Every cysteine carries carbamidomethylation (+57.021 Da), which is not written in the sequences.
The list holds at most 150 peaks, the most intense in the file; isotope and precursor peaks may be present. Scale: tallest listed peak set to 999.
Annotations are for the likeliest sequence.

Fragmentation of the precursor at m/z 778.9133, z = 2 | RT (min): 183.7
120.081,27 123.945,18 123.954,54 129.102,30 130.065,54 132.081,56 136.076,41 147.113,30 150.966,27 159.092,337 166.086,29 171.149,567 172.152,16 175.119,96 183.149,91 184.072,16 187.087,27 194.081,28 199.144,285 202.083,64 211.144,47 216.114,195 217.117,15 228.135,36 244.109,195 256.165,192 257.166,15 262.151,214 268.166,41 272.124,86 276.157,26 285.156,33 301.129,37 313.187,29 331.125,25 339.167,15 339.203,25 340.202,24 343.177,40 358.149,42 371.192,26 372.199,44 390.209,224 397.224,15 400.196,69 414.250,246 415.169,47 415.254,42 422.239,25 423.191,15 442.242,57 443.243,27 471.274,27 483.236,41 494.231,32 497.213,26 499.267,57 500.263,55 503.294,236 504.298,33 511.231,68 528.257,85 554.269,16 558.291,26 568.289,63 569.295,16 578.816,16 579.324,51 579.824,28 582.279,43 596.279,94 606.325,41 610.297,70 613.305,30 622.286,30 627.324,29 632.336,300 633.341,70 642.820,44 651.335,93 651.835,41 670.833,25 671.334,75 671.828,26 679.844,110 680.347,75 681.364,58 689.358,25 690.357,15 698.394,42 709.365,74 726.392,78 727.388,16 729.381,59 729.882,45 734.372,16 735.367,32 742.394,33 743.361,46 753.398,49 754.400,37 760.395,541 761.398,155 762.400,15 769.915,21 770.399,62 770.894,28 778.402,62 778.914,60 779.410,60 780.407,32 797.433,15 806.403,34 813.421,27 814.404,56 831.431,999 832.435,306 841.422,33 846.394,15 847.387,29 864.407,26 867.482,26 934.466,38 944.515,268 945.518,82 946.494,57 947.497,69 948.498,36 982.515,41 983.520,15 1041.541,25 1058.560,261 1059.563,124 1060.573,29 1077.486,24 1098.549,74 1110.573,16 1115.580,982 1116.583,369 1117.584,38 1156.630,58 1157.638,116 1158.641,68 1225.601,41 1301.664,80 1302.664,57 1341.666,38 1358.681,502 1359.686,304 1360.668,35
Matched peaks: 831.431 y7 | 1115.580 y10 | 171.149 a2 | 760.395 y6 | 1358.681 y12 | 1116.583 y10 iso1 | 159.092 imm W | 832.435 y7 iso1 | 1359.686 y12 iso1 | 632.336 y5 | 199.144 b2 | 944.515 y8 | 1058.560 y9 | 414.250 a4 | 503.294 y4 | 390.209 y3 | 262.151 y2 | 244.109 internal-GW | 216.114 internal-GW-CO | 256.165 b3 | 761.398 y6 iso1 | 1059.563 y9 iso1 | 679.844 y12++ | 175.119 y1 | 596.279 b6-NH3 | 651.335 y11++ | 945.518 y8 iso1 | 1301.664 y11 | 726.392 b7 | 671.334 y12-NH3++ | 680.347 y12++ iso1 | 709.365 b7-NH3 | 1098.549 y10-NH3 | 633.341 y5 iso1 | 400.196 internal-VGWG | 770.399 precursor-NH3++ | 778.914 precursor++ | 779.410 precursor++ iso1 | 729.381 y13++ | 442.242 b4 | 1302.664 y11 iso1 | 499.267 b5 | 814.404 y7-NH3 | 415.169 internal-GWGN | 743.361 y6-NH3 | 729.882 y13++ iso1 | 642.820 y11-NH3++ | 372.199 y3-H2O | 358.149 internal-WGN | 415.254 a4 iso1 | 698.394 a7 | 651.835 y11++ iso1 | 343.177 internal-VGW | 1341.666 y12-NH3 | 1117.584 y10 iso2 | 301.129 internal-GWG | 228.135 internal-NL | 285.156 internal-GNL | 504.298 y4 iso1 | 613.305 b6 | 1060.573 y9 iso2 | 313.187 internal-LAQ | 471.274 a5 | 443.243 b4 iso1 | 813.421 y7-H2O | 558.291 y10++ | 670.833 y12-H2O++ | 1041.541 y9-NH3 | 172.152 a2 iso1 | 217.117 internal-GW-CO iso1 | 257.166 b3 iso1 | 762.400 y6 iso2 | 797.433 b8
Candidate: VVGWGNLAQELQSR - 99%
Formula: C68H109N21O21 | Calculated monoisotopic mass: 1555.8107 Da | Precursor error: +0.9 ppm | Matched intensity: 78% | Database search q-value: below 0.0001
Probably mixed in: GDVVFDQEGQVPLGSINEAISR, 3+, precursor 777.39. Ions: 272.124 b3 | 371.192 b4 | 689.358 y6 | 946.494 y9 | 1156.630 y11

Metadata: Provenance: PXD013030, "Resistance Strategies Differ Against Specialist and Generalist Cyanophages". The sample: organism: Synechococcus; treatment: cyanophage infection. Digestion enzyme: trypsin. The spectra come from Q Exactive, and fragmentation was by HCD.